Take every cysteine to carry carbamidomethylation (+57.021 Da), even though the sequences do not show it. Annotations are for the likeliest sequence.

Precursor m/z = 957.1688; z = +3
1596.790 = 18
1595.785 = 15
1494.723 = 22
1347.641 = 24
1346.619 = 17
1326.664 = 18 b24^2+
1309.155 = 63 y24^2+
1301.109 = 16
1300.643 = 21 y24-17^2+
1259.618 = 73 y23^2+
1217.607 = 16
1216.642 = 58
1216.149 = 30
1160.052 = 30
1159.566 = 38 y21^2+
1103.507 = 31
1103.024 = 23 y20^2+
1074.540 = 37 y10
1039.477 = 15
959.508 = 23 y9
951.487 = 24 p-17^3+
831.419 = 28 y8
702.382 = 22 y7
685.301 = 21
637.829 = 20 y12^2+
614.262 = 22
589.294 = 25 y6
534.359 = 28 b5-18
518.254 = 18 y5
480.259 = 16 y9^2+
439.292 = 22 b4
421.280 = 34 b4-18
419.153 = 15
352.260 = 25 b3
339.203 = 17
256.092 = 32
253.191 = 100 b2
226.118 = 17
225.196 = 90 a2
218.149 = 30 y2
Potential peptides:
- [Delta:H(2)C(2)]-ILVSLLQASRDEEDTVDKELAGQDAK | 80%
- none of these | 20%

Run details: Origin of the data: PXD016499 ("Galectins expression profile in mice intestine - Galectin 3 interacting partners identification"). Origin (species): Mus musculus. Sample conditions: strain: C57BL/6; material: jejunum enterocytes. Proteins were proteolysed with trypsin. For these spectra the fragmentation method was HCD.